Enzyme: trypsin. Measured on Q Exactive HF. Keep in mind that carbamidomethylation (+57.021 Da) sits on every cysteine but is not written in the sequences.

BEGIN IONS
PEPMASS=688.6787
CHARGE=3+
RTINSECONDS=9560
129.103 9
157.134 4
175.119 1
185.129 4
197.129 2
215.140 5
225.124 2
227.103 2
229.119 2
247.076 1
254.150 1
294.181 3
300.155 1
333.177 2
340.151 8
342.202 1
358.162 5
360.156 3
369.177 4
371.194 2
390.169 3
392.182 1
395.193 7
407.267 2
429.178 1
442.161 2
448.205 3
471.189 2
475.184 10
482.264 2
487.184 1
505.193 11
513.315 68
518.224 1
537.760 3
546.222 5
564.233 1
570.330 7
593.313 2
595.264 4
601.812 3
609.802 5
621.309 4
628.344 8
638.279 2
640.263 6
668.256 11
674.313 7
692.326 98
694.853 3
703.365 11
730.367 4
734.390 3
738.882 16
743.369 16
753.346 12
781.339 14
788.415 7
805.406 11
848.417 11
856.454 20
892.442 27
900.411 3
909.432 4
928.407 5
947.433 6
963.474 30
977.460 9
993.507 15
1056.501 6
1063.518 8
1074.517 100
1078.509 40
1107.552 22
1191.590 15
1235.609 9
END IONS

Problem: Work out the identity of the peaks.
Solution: 175.119 -> y1 | 513.315 -> y4 | 628.344 -> y5 | 743.369 -> y6 | 856.454 -> y7 | 993.507 -> y8 | 1107.552 -> y9 | 1235.609 -> y10 | 703.365 -> y12^2 | 738.882 -> y13^2 | 788.415 -> y14^2 | 358.162 -> b3 | 609.802 -> y10-17^2 | 694.853 -> y12-17^2 | 730.367 -> y13-17^2 | 225.124 -> b2-18 | 340.151 -> b3-18 | 471.189 -> b4-18 | 215.140 -> a2

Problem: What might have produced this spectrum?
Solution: ELDMVAGLQNHIDDPQLR - very high
Likely also present: ALLDASIPFDDAK [z=2] - 185.129 -> b2 | 333.177 -> y3 | 448.205 -> y4 | 692.326 -> y6 | 805.406 -> y7 | 892.442 -> y8 | 963.474 -> y9 | 1078.509 -> y10 | 1191.590 -> y11